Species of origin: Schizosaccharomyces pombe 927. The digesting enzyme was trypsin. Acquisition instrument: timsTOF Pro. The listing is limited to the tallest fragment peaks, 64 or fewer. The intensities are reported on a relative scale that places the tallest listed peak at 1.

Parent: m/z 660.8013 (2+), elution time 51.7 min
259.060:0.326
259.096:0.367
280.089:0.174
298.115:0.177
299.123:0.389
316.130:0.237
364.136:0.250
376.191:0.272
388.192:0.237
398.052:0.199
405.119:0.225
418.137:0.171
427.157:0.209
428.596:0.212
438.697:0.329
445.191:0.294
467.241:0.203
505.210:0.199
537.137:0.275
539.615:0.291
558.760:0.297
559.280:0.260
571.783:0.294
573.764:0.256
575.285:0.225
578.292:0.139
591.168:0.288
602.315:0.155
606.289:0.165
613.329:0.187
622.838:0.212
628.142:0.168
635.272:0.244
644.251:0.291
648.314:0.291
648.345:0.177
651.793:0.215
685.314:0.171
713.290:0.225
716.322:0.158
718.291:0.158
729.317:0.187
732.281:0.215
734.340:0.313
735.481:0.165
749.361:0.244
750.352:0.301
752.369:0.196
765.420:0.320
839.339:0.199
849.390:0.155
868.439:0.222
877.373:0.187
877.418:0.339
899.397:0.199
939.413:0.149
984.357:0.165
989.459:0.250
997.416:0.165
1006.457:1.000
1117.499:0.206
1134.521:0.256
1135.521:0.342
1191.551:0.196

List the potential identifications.
WQEQTGWTER
Assignment confidence: 99%
Next best: none

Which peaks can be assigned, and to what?
y9-H2O++ at 558.760; y5 at 648.314; parent-H2O++ at 651.793; b6-NH3 at 713.290; y6 at 749.361; y7 at 877.418; y8 at 1006.457; y9-NH3 at 1117.499; y9 at 1134.521; y9 M+1 at 1135.521

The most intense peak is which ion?
The annotation at m/z 1006.457 is y8, which stands for the last 8 residues (EQTGWTER), charge 1+.

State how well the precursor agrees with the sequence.
The calculated m/z is 660.8020, so the error is -1.1 ppm.

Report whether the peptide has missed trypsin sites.
The peptide contains none.